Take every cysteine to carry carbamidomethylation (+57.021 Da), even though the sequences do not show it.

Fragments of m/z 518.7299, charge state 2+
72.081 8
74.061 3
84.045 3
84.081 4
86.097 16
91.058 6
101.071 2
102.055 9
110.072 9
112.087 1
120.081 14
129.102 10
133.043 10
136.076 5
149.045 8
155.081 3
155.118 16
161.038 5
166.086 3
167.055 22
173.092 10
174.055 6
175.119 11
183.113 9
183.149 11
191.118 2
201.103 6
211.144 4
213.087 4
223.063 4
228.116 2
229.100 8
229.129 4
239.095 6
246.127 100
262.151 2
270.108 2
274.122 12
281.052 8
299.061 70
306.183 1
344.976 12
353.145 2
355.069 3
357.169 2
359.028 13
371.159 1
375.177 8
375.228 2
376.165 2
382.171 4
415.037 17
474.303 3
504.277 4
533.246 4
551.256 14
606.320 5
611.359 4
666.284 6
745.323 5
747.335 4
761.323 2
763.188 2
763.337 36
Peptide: CLPDGTW(+31.99)R
Confidence: strong
Mods: dioxidation on W7
Chemical formula: C43H65N13O15S
Share of listed intensity explained: 40%
Bond coverage: 4 of 7
Precursor neutral mass: 1035.445 Da
Peak identities: 74.061 imm(T), 86.097 imm(L/I), 112.087 imm(R-17), 133.043 a1, 175.119 y1, 246.127 a2, 270.108 int. PDG, 274.122 b2, 371.159 int. PDGT, 375.177 y2-18, 376.165 y2-17, 382.171 y6^2+, 533.246 y4-18, 551.256 y4, 666.284 y5, 745.323 y6-18, 763.337 y6

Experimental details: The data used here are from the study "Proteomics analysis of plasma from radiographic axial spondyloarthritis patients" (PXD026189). The sample originates from Homo sapiens. Plasma depleted of six abundant proteins (Hu6 affinity cartridge), short SDS-PAGE migration, single band excised, trypsin digestion, label-free LC-MS/MS on Q Exactive HF. Sample details: material: depleted plasma; treatment: adalimumab; clinical group: axial spondyloarthritis, non-responder. Proteolysis was carried out with trypsin. Note that the instrument was Q Exactive HF.